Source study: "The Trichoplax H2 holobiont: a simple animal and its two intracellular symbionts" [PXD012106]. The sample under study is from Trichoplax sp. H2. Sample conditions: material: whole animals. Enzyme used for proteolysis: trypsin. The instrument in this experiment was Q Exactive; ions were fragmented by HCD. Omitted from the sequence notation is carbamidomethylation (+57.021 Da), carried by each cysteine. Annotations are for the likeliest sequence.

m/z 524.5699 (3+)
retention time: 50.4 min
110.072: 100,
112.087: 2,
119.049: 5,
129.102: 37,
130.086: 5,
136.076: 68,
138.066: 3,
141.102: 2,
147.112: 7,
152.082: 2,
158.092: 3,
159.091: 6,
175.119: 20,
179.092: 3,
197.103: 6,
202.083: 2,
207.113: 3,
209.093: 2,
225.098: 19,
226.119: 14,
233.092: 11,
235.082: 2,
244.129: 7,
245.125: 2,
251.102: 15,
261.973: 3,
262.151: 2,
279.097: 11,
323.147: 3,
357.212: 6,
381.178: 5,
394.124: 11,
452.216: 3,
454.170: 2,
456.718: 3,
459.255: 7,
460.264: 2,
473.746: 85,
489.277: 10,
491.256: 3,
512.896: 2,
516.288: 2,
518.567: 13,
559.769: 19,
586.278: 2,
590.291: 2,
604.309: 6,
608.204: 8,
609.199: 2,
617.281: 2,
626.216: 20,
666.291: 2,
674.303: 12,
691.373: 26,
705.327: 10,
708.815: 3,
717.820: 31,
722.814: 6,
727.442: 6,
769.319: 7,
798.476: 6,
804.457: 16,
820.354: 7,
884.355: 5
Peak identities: 175.119 is y1 +R, 262.151 is y2 +S, 489.277 is y4 +QV, 604.309 is y5 +D, 473.746 is y7^2 +WR, 559.769 is y9^2 +GD, 617.281 is y10^2 +D, 674.303 is y11^2 +N, 717.820 is y12^2 +S, 225.098 is b2 +HS, 454.170 is b4 +ND, 626.216 is b6 +GD, 158.092 is y1-NH3, 245.125 is y2-NH3, 708.815 is y12-H2O^2, 608.204 is b6-H2O, 197.103 is a2, 518.567 is precursor-H2O^3, 202.083 is internal SN, 110.072 is imm(H), 112.087 is imm(R-NH3), 159.091 is imm(W)
Match: HSNDGDWRDQVSR, 99%
Modifications: none
Share of listed intensity explained: 52%
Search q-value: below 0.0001
Source protein: Dynein axonemal light chain 1 (TRIADDRAFT_56121, B3RX87)
Location: 156-168
Order taken from the database: G5-D6, W7-R8, Q10-V11
Another precursor seems to contribute: YDDMAASM[Oxidation]K/2 at m/z 524.21, with 147.112 is y1, 279.097 is b2, 381.178 is y3, 394.124 is b3, 452.216 is y4, 769.319 is y7